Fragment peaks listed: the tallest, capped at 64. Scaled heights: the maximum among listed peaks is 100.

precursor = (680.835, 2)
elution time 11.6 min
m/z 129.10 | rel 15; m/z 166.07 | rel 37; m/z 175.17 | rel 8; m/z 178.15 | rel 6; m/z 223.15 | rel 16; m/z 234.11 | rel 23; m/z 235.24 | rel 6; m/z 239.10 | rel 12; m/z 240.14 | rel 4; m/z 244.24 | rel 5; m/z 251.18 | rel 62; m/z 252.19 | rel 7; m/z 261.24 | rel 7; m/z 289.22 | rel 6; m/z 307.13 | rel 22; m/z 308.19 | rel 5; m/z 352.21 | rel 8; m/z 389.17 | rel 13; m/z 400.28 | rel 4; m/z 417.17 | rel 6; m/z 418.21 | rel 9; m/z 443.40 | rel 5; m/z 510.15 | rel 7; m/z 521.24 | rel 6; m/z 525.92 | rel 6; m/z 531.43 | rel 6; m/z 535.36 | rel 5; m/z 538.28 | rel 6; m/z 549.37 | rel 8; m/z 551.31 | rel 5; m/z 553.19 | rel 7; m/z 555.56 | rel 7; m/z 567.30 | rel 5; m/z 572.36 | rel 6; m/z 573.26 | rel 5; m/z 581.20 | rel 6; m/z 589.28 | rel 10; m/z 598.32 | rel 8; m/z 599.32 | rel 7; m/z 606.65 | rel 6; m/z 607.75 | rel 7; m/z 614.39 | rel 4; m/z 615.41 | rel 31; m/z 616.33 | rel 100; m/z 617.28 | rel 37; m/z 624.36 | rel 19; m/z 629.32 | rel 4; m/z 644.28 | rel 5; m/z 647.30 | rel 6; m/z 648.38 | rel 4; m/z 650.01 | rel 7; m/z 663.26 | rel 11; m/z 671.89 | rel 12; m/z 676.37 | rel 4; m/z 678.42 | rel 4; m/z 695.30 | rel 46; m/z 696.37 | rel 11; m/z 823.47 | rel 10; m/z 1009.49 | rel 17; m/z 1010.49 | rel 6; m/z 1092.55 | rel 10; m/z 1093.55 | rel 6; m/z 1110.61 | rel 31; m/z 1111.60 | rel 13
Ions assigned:
251.18 → b2+
695.30 → y5+
615.41 → y10-H2O++
1110.61 → y9+
234.11 → b2-NH3+
307.13 → y2+
624.36 → y10++
1009.49 → y8+
223.15 → a2+
129.10 → y1-H2O+
1111.60 → y9+ M+1
671.89 → precursor-H2O++
696.37 → y5+ M+1
823.47 → y6+
1092.55 → y9-H2O+
418.21 → y3-NH3+
352.21 → b3+
598.32 → y4+
581.20 → y4-NH3+
1010.49 → y8+ M+1
417.17 → y3-H2O+
289.22 → y2-H2O+
538.28 → b5+
Possible sequences:
* IHTGEKPYQC[Carbamidomethyl]K (0.85)
* LHTGEKPYQC[Carbamidomethyl]K (0.10)
The sequence fits with Ile and with Leu.
Modified residues: carbamidomethylation on C10 | Formula: C59H93N17O18S | Calculated monoisotopic mass: 1359.6605 Da | Matched intensity: 49% | Bonds covered: 7 of 10 | Precursor neutral mass: 1359.655 Da

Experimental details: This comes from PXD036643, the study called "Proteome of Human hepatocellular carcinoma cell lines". The sample comes from Homo sapiens. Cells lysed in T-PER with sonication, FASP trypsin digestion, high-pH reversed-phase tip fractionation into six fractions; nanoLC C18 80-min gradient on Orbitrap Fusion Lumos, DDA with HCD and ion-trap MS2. Experimental condition: run type: fraction series; strain: HCCLM3; material: cultured cells; health: hepatocellular carcinoma; medium: DMEM with 10% fetal bovine serum; extract: whole-cell lysate tryptic peptides, high-pH reversed-phase fractionated; fraction: 3. For digestion, trypsin was used. Peptide fragmentation: HCD. Expect fragment mass errors of up to 0.5 m/z.